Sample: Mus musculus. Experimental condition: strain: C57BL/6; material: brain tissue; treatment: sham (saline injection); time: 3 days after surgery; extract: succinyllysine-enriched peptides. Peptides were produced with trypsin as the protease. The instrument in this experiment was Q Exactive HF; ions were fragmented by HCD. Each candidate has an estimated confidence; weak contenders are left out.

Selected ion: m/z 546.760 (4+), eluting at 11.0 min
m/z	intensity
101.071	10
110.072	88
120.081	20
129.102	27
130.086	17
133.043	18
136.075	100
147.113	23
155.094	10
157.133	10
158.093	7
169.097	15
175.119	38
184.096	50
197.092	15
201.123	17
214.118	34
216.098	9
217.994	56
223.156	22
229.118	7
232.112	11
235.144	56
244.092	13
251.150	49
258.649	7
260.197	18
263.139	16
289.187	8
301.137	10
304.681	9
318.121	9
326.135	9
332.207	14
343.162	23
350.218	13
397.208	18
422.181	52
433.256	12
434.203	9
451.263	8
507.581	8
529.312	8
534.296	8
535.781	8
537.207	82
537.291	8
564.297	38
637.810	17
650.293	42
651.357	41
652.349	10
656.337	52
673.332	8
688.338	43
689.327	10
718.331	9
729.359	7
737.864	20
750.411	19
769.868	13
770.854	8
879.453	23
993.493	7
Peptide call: HLVTTQTEHK(+100.02)C(+57.02)VLDSC(+57.02)R (prob. 99%)
Chemical formula: C89H146N28O32S2
Matched intensity: 33%
Cleavages seen: 8 of 16
Protein's organism: Mus musculus
Neutral mass: 2183.011 Da
Order not fixed by the main ion series: H1-L2, T5-C11, S15-C16
Marked peaks: y1 +R = 175.119, y3 +SC(+57.02) = 422.181, y4 +D = 537.207, y5 +L = 650.293, b2 +HL = 251.150, b3 +V = 350.218, b4 +T = 451.263, b11²⁺ = 718.331, y1-NH3 = 158.093, y2-NH3 = 318.121, b3-H2O = 332.207, b4-H2O = 433.256, a2 = 223.156, imm(Q) = 101.071, imm(H) = 110.072, imm(C(cam)) = 133.043